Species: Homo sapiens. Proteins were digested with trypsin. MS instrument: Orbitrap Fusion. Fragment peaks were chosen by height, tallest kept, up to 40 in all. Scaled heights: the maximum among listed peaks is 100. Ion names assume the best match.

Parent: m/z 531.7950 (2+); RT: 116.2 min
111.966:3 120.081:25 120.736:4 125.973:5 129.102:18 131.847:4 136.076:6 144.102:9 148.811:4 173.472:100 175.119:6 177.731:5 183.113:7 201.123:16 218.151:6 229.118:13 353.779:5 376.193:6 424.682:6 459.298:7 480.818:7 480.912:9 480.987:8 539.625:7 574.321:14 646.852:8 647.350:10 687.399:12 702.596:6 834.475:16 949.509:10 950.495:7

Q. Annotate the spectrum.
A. {"120.081": "imm. F", "129.102": "y1-H2O", "834.475": "y7", "201.123": "a2", "574.321": "y5", "229.118": "b2", "687.399": "y6", "949.509": "y8", "459.298": "y4", "376.193": "b3", "218.151": "y2"}

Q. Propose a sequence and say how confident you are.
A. LDFLDQLAK [0.99]

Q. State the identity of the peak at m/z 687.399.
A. That's y6 at m/z 687.399, in other words the last 6 residues (LDQLAK), charge 1+.

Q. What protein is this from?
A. Lysine-specific demethylase 5A (KDM5A, P29375), residues 88 to 96.

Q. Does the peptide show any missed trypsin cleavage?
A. None.

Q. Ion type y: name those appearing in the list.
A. y2, y4, y5, y6, y7 and y8.